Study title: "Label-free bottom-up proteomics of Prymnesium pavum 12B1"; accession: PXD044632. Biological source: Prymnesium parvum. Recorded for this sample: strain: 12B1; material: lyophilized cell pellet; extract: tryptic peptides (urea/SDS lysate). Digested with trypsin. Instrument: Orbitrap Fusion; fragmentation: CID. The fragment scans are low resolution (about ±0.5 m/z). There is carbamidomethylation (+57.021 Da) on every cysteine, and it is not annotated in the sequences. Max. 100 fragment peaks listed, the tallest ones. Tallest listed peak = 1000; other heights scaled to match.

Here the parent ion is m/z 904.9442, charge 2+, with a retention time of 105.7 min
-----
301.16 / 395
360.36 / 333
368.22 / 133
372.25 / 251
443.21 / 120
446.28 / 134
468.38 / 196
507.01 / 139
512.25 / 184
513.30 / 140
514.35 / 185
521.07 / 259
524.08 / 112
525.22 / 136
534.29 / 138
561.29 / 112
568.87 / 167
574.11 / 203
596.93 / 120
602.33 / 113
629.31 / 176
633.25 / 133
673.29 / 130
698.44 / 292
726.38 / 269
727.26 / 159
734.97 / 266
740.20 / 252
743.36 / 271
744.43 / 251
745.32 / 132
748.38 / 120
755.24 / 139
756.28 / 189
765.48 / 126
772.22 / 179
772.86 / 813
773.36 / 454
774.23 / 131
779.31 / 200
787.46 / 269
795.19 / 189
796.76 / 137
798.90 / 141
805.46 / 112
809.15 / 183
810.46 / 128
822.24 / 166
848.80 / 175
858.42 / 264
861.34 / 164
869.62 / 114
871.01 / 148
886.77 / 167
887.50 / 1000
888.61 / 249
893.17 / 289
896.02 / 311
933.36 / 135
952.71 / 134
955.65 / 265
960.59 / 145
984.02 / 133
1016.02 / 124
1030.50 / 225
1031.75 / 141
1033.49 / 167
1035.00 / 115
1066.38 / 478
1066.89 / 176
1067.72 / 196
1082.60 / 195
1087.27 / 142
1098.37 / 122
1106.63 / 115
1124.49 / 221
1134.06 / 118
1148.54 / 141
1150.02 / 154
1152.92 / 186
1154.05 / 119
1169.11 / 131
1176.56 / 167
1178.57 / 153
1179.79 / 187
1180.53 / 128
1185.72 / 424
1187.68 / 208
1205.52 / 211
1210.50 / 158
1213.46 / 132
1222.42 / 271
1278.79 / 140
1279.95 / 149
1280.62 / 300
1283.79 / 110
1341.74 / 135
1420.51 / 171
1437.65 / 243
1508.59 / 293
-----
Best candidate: YMEELIATANAMVAPGK
ID confidence: 0.90
Next best: n/a
Modifications: none
Theoretical neutral mass: 1807.8848 Da
Share of listed intensity explained: 13%
Cleavages seen: 7 of 16
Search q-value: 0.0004
Protein match: Fructose-bisphosphate aldolase (AB1Y20_009812, A0AB34K5M0)
Species: Prymnesium parvum
Annotated peaks: 301.16 (y3), 372.25 (y4), 525.22 (a4), 602.33 (y6), 673.29 (y7), 779.31 (b6), 787.46 (y8), 858.42 (y9), 896.02 (precursor-H2O²⁺), 1030.50 (y11), 1437.65 (b13)